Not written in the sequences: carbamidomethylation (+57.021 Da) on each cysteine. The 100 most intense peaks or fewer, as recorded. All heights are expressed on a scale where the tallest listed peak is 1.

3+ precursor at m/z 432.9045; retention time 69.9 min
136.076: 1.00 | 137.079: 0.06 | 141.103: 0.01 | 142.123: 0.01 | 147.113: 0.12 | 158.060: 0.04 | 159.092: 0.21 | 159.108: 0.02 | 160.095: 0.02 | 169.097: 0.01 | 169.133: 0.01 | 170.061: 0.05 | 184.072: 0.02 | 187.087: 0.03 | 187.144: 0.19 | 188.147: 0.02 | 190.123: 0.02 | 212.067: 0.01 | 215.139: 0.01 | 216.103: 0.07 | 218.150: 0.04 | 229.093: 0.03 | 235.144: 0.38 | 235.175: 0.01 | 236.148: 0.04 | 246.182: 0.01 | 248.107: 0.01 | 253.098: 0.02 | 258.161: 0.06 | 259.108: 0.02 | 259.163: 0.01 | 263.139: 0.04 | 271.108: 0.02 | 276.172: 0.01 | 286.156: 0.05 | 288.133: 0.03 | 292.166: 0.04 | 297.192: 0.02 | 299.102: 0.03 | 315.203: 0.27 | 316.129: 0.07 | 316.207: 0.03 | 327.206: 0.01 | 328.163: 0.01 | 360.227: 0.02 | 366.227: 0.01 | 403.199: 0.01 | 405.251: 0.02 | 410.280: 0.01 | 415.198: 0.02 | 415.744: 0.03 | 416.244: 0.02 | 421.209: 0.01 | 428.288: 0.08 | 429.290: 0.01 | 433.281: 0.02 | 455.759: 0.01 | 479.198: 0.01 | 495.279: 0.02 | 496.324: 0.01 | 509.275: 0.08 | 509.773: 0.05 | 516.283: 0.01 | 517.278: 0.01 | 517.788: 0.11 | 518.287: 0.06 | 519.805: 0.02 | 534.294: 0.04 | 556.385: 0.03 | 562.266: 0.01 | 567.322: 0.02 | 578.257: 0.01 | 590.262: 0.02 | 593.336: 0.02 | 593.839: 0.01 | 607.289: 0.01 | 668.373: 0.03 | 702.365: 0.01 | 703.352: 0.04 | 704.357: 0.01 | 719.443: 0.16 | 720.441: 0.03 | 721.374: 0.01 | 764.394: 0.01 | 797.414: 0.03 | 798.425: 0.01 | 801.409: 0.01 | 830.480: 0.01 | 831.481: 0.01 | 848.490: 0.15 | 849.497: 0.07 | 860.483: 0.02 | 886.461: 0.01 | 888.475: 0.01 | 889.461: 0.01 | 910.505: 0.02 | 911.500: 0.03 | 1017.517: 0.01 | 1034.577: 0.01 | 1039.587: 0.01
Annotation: 147.113: y1 | 218.150: y2 | 315.203: y3 | 428.288: y4 | 556.385: y5 | 719.443: y6 | 360.227: y6²⁺ | 848.490: y7 | 1034.577: y8 | 517.788: y8²⁺ | 567.322: y9²⁺ | 263.139: b2 | 578.257: b4 | 297.192: y3-H2O | 410.280: y4-H2O | 830.480: y7-H2O | 415.744: y7-H2O²⁺ | 509.275: y8-NH3²⁺ | 235.144: a2 | 141.103: PA-CO internal | 169.097: PA internal | 258.161: VW-CO internal | 286.156: VW internal | 288.133: WE-CO internal | 292.166: YK internal | 316.129: WE internal | 403.199: EYK-H2O internal | 405.251: YKL internal | 415.198: VWE internal | 421.209: EYK internal | 534.294: EYKL internal | 607.289: WEYK internal | 136.076: imm. Y | 159.092: imm. W | 137.079: imm. Y isotope | 160.095: imm. W isotope | 236.148: a2 isotope | 259.163: VW-CO internal isotope | 316.207: y3 isotope | 416.244: y7-H2O²⁺ isotope | 429.290: y4 isotope | 509.773: y8-NH3²⁺ isotope | 518.287: y8²⁺ isotope | 720.441: y6 isotope | 831.481: y7-H2O isotope | 849.497: y7 isotope
Candidate peptides:
- YVWEYKLPAK	99%
Mods: none; Chemical formula: C65H93N13O15; Calculated mass: 1295.6914 Da; Precursor mass error: +0.2 ppm; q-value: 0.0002; Protein: TEP1-F (RvY_13322, A0A1D1VMF5); Residues the ladder does not order: none
Probable co-eluting peptide: TINNVFKLEGDHLVK, 4+, precursor 432.49. Ions: 215.139: b2 | 246.182: y2 | 496.324: y4 | 668.373: y6 | 797.414: y7 | 910.505: y8

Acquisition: Species listed for the study: Ramazzottius varieornatus and Hypsibius exemplaris. Sample details: material: storage cells; treatment: starved 48 h. Digestion of the proteins employed trypsin. For these measurements the instrument was Orbitrap Exploris 480 and fragmentation was done by HCD.